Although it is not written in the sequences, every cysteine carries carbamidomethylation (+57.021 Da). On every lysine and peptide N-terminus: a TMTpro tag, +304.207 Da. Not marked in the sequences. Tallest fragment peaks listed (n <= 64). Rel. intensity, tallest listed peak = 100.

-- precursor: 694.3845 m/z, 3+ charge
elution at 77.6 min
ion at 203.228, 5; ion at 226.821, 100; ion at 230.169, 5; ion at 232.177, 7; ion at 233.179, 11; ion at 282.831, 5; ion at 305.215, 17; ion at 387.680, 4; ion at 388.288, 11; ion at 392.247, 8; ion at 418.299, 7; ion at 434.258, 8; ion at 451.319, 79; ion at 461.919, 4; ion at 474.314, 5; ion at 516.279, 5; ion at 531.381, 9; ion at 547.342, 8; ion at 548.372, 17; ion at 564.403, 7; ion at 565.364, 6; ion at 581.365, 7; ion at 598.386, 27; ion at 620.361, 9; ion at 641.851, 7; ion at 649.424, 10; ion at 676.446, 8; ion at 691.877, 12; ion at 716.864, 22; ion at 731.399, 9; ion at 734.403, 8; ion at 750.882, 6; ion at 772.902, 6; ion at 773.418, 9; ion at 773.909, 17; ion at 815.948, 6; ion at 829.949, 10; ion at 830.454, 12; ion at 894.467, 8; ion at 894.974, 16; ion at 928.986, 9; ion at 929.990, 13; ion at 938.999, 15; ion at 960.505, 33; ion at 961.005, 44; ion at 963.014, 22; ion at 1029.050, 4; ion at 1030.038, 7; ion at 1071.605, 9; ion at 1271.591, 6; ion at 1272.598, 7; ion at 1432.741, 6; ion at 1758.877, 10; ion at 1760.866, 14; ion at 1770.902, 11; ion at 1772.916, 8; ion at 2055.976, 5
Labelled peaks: 451.319 = y1 | 548.372 = y2 | 649.424 = y3 | 1071.605 = y7 | 731.399 = y10(2+) | 392.247 = b1 | 620.361 = b3 | 734.403 = b4 | 1432.741 = b10 | 305.215 = intact tag
Peptide call: SLDNYISVVDTPK with a sodium ion in place of a proton (+21.982 Da) (unlocalised)
Estimated probability: 0.90
Organism: Bdellovibrio bacteriovorus

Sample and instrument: Protein digestion was performed with trypsin. Instrument for these spectra: Orbitrap Fusion Lumos.